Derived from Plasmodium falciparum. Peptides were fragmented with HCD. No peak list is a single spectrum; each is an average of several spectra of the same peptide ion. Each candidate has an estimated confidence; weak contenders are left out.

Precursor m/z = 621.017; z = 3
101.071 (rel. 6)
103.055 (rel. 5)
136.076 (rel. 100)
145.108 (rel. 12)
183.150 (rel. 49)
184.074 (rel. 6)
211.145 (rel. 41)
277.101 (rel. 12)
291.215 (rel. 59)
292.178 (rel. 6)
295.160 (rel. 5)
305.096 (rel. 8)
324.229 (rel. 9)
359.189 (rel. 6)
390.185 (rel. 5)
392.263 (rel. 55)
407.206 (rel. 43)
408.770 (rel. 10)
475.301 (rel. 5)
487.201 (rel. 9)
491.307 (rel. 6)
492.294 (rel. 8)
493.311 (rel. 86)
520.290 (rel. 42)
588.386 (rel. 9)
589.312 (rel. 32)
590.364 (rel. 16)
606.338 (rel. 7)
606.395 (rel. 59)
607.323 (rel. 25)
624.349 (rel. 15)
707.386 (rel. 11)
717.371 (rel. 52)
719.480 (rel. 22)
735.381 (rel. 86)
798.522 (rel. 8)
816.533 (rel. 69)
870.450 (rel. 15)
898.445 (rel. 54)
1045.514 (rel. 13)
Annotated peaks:
* 291.22 = y1
* 392.26 = y2
* 493.31 = y3
* 606.40 = y4
* 719.48 = y5
* 816.53 = y6
* 408.77 = y6^2
* 292.18 = b1
* 407.21 = b2
* 520.29 = b3
* 607.32 = b4
* 735.38 = b5
* 898.45 = b6
* 1045.51 = b7
* 475.30 = y3-H2O
* 588.39 = y4-H2O
* 798.52 = y6-H2O
* 589.31 = b4-H2O
* 717.37 = b5-H2O
* 492.29 = a3
* 707.39 = a5
* 870.45 = a6
* 183.15 = int(PL-CO)
* 211.15 = int(PL)
* 324.23 = int(PLL)
* 101.07 = immonium Q
* 136.08 = immonium Y
* 145.11 = intact tag
Likeliest peptide: (+144.10)-FDLSQYFPLLTTK(+144.10)
Posterior probability: 99%
PTMs: an iTRAQ 4-plex tag on the N-terminus and an iTRAQ 4-plex tag on K13
Calculated monoisotopic mass: 1860.0277 Da
Matched intensity: 91%
Backbone bonds with an ion: 12 of 12
Residues the ladder does not order: none